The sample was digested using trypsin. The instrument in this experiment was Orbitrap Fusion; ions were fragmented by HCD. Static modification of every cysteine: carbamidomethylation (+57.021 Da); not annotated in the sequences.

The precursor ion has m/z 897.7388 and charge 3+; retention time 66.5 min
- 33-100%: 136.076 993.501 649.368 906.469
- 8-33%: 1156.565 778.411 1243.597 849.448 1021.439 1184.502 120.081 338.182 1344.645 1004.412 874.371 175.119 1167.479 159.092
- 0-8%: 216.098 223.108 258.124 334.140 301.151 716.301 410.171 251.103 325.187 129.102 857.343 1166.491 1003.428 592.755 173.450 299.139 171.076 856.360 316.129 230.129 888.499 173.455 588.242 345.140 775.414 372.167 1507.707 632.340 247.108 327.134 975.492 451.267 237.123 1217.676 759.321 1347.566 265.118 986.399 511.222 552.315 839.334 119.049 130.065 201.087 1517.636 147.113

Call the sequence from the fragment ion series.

Given a precursor m/z of 897.7388 and a charge of 3+, the neutral mass equals 2690.195 Da.

We read the y series from the C-terminus, starting from water plus a proton (19.018):
y1 175.119: +156.101 = R
y2 338.182: +163.063 = Y
y3 451.267: +113.085 = L/I
y4 552.315: +101.048 = T
y5 649.368: +97.053 = P
y6 778.411: +129.043 = E
y7 849.448: +71.037 = A
y8 906.469: +57.021 = G
y9 993.501: +87.032 = S
y10 1156.565: +163.064 = Y
y11 1243.597: +87.032 = S
y12 1344.645: +101.048 = T
y13 1507.707: +163.062 = Y
Remaining mass between the last y ion and MH+: 1183.49 = an unresolved gap

The b series is read from the N-terminus and starts from a proton (1.007):
b2 258.124: +257.117 = a mass that would fit A + W, or E + Q
b3 372.167: +114.043 = N
b5 588.242: +216.075 = a mass that would fit D + T, or E + S
b6 716.301: +128.059 = Q
b8 874.371: +158.070 = a mass that would fit A + S, or G + T
b9 1021.439: +147.068 = F
b10 1184.502: +163.063 = Y
b11 1347.566: +163.064 = Y

Together the steps give (257.117 Da)N(216.075 Da)Q(158.070 Da)FYYTSYSGAEPTLYR, with each open stretch written as its mass. L is written for L/I.

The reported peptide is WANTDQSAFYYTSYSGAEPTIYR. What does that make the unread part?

257.117 Da is WA, whose residues add up to 257.116.
216.075 Da is TD, whose residues add up to 216.075.
158.070 Da is SA, whose residues add up to 158.069.
Its calculated mass is 2690.193 Da, and the precursor gives 2690.195.

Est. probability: 99%
Fragment ions: 120.081 (imm(F)) | 136.076 (imm(Y)) | 159.092 (imm(W)) | 175.119 (y1+) | 201.087 (int. AE) | 216.098 (int. NT) | 223.108 (int. SY-CO) | 230.129 (a2+) | 237.123 (int. YT-CO) | 247.108 (int. YT-H2O) | 251.103 (int. SY) | 258.124 (b2+) | 265.118 (int. YT) | 299.139 (int. YY-CO) | 325.187 (y5++) | 327.134 (int. YY) | 338.182 (y2+) | 345.140 (int. TDQ) | 372.167 (b3+) | 451.267 (y3+) | 552.315 (y4+) | 588.242 (b5+) | 632.340 (y5-NH3+) | 649.368 (y5+) | 716.301 (b6+) | 778.411 (y6+) | 849.448 (y7+) | 856.360 (b8-H2O+) | 857.343 (b8-NH3+) | 874.371 (b8+) | 906.469 (y8+) | 975.492 (y9-H2O+) | 993.501 (y9+) | 1003.428 (b9-H2O+) | 1004.412 (b9-NH3+) | 1021.439 (b9+) | 1156.565 (y10+) | 1166.491 (b10-H2O+) | 1167.479 (b10-NH3+) | 1184.502 (b10+) | 1243.597 (y11+) | 1344.645 (y12+) | 1347.566 (b11+) | 1507.707 (y13+) | 1517.636 (b13-H2O+)